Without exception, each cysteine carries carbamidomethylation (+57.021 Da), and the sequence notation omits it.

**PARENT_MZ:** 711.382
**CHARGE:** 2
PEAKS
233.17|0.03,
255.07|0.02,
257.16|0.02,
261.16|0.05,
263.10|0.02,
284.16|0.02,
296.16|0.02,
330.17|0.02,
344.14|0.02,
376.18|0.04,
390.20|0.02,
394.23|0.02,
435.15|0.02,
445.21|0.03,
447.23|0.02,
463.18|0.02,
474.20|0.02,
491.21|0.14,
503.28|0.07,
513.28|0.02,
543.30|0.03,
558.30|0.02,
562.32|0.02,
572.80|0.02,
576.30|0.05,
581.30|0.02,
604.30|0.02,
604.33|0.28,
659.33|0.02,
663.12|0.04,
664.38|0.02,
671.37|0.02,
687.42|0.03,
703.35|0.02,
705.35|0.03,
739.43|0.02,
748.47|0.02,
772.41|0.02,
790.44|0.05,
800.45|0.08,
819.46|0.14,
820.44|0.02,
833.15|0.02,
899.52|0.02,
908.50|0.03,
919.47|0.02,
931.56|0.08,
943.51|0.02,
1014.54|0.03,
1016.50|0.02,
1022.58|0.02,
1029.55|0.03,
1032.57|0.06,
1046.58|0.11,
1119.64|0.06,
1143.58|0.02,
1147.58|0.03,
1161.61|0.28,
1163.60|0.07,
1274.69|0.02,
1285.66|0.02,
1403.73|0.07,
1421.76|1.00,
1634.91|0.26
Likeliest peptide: FLDDLK[+86.0368]TLDQK
Posterior probability: 0.90
PTMs: hydroxyisobutyrylation on K6
Calculated monoisotopic mass: 1420.7450 Da
Intensity explained: 65%
Bonds covered: 9 of 10
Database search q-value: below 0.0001
Organism: Mus musculus
Neutral mass: 1420.749 Da
Stretches of unproven order: Q10-K11
Ions assigned: 233.17: a2, 257.16: y2-H2O, 261.16: b2, 344.14: internal-LDD, 376.18: b3, 390.20: y3, 491.21: b4, 503.28: y4, 572.80: y9-NH3²⁺, 576.30: a5, 581.30: y9²⁺, 604.30: b5, 604.33: y5, 800.45: y6-H2O, 919.47: b7, 931.56: y7, 1014.54: b8-H2O, 1029.55: y8-NH3, 1032.57: b8, 1046.58: y8, 1143.58: y9-H2O, 1147.58: b9, 1161.61: y9, 1274.69: y10, 1421.76: parent

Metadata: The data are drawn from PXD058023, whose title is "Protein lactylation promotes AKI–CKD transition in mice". Species of origin: Mus musculus. The sample: material: kidney. The protein sample was treated with trypsin for digestion. The measurements were made on timsTOF Pro. Where isotope peaks gave a fragment's charge, it was converted to its singly charged m/z.